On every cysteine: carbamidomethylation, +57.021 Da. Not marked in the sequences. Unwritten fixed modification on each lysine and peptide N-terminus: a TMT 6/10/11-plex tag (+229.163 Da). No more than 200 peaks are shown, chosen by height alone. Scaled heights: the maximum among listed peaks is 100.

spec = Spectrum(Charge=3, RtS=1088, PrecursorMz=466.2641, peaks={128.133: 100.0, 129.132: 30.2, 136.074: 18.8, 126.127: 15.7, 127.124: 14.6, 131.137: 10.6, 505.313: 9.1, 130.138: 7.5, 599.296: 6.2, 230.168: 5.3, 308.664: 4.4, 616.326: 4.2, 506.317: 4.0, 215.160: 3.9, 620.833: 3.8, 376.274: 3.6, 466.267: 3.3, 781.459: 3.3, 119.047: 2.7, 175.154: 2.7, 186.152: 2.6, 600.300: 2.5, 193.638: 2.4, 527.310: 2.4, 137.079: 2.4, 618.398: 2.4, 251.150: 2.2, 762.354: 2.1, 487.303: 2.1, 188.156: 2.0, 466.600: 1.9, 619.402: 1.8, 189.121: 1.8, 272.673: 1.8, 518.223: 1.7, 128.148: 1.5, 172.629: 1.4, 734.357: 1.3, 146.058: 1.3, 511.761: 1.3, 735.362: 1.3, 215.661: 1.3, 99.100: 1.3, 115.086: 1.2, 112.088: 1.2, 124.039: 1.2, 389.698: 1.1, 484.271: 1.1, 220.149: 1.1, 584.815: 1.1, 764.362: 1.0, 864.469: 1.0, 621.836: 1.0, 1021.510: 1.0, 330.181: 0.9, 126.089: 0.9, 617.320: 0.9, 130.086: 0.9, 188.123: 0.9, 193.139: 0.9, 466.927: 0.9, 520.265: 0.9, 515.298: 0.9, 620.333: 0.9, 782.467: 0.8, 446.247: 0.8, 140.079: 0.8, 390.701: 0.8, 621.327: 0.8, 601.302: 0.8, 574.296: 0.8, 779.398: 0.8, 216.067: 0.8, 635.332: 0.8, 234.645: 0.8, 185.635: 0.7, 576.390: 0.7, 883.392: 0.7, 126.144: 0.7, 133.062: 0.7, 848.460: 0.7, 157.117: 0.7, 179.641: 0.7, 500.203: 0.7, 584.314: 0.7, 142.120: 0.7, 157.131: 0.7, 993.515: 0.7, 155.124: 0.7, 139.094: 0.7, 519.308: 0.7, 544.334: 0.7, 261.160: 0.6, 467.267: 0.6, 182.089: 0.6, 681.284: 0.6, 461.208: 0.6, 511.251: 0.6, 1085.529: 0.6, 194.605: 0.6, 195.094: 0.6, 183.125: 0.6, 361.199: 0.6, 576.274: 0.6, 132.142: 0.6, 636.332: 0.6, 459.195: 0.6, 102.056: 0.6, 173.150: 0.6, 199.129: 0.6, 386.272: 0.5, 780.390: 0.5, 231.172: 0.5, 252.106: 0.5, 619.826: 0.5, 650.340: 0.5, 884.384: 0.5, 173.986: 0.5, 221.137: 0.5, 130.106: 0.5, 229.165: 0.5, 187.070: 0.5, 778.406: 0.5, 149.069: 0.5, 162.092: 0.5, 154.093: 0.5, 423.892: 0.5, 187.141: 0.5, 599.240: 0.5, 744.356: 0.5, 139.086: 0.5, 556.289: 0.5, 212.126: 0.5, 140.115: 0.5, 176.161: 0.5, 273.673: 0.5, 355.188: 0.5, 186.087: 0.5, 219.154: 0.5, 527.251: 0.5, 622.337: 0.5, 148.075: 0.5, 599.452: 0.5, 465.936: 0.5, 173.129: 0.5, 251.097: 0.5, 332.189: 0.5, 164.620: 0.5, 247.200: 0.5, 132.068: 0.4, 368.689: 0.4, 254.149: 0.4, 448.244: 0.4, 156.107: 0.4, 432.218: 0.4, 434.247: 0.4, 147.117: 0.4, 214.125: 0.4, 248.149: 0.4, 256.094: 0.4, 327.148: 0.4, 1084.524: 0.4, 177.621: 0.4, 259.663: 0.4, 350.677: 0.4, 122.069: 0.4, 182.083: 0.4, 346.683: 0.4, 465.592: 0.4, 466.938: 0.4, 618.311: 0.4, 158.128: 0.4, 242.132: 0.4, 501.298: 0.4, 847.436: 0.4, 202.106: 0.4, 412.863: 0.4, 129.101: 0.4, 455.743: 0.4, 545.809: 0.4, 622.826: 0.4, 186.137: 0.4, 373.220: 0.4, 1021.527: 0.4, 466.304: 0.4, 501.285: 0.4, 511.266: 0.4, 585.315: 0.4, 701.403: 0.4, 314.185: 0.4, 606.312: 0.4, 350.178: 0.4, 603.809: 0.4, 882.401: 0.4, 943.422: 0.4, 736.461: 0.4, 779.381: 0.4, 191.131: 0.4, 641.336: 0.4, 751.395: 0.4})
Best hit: RDDYIEK
Assignment confidence: almost certain, 98%
Modifications: only the fixed ones
Calculated mass: 1395.7764 Da
Bond coverage: 6 of 6
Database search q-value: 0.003
Measured neutral mass: 1395.770 Da
Peptide ends: one end was not made by the enzyme
Order not shown by the fragments: none
Peaks accounted for: 376.274: y1, 505.313: y2, 618.398: y3, 781.459: y4, 261.160: y4^3+, 386.272: b1, 193.638: b1^2+, 501.298: b2, 251.150: b2^2+, 616.326: b3, 308.664: b3^2+, 779.398: b4, 1021.510: b6, 511.251: b6^2+, 487.303: y2-H2O, 993.515: y6-H2O, 484.271: b2-NH3, 599.296: b3-NH3, 762.354: b4-NH3, 136.074: imm. Y, 230.168: tag ion, 126.127: tag reporter, 127.124: tag reporter, 128.133: tag reporter, 129.132: tag reporter, 130.138: tag reporter, 131.137: tag reporter, 137.079: imm. Y iso1, 231.172: tag ion iso1, 506.317: y2 iso1, 600.300: b3-NH3 iso1, 601.302: b3-NH3 iso2, 619.402: y3 iso1, 782.467: y4 iso1

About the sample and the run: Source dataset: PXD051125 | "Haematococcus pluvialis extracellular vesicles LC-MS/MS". Sample conditions: organism: Haematococcus pluvialis; material: extracellular vesicles from culture medium; treatment: high light (350 µmol/m2/s) and sodium acetate (45 mM) stress; extract: exosome protein extraction kit, tryptic peptides; method: TMT labelling, HPLC fractionation, LC-MS/MS. Protein digestion was performed with trypsin.